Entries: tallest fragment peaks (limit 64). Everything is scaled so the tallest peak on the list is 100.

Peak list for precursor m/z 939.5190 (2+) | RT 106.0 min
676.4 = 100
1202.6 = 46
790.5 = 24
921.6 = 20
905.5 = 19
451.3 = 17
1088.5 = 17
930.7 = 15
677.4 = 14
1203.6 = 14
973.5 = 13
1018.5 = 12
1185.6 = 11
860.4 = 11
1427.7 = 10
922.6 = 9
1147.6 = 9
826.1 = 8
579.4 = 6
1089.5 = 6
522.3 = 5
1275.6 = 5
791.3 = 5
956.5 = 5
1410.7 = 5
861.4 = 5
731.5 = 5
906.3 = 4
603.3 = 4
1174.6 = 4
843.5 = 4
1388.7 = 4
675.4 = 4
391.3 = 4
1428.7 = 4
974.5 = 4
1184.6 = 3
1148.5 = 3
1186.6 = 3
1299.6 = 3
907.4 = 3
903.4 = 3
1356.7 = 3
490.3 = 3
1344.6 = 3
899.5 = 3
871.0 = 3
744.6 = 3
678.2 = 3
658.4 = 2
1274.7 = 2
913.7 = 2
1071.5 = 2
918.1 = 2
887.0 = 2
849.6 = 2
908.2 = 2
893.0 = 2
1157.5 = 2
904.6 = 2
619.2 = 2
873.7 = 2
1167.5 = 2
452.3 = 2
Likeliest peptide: NIYVLQELDNPGAK(tmtpro)
Confidence: 99%
PTMs: a TMTpro tag on K14; Elemental formula: C78[13C]7H137N19[15N]2O26; Precursor error: +0.8 ppm; Explained intensity: 86%; Backbone bonds with an ion: 12 of 13; Precursor neutral mass: 1877.023 Da
Fragment assignments:
m/z 391.3: b3
m/z 451.3: y1
m/z 452.3: y1 isotope
m/z 490.3: b4
m/z 522.3: y2
m/z 579.4: y3
m/z 603.3: b5
m/z 658.4: y4-H2O
m/z 676.4: y4
m/z 677.4: y4 isotope
m/z 731.5: b6
m/z 744.6: y11++
m/z 790.5: y5
m/z 791.3: y5 isotope
m/z 826.1: y12++
m/z 843.5: b7-NH3
m/z 860.4: b7
m/z 861.4: b7 isotope
m/z 905.5: y6
m/z 906.3: y6 isotope
m/z 930.7: p-H2O++
m/z 956.5: b8-NH3
m/z 973.5: b8
m/z 974.5: b8 isotope
m/z 1018.5: y7
m/z 1071.5: b9-NH3
m/z 1088.5: b9
m/z 1089.5: b9 isotope
m/z 1147.6: y8
m/z 1148.5: y8 isotope
m/z 1174.6: a10
m/z 1184.6: b10-H2O
m/z 1185.6: b10-NH3
m/z 1186.6: b10-NH3 isotope
m/z 1202.6: b10
m/z 1203.6: b10 isotope
m/z 1275.6: y9
m/z 1299.6: b11
m/z 1356.7: b12
m/z 1388.7: y10
m/z 1410.7: b13-NH3
m/z 1427.7: b13
m/z 1428.7: b13 isotope

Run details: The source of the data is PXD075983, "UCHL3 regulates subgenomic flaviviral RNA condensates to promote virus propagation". The sample was sourced from Homo sapiens. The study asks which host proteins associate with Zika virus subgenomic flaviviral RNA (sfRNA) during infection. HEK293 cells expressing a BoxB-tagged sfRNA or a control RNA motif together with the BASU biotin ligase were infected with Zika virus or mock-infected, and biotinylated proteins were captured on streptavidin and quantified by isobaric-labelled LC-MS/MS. Experimental condition: strain: HEK293; material: streptavidin pulldown of cell lysate; extract: biotinylated proteins (BASU proximity labelling, streptavidin enrichment); mixed conditions: ZIKV sfRNA-BoxB or control RNA motif, Zika virus or mock infection. The peptides result from digestion with trypsin. The instrument in this experiment was Q Exactive HF; ions were fragmented by CID. The fragment scans are low resolution (about ±0.5 m/z).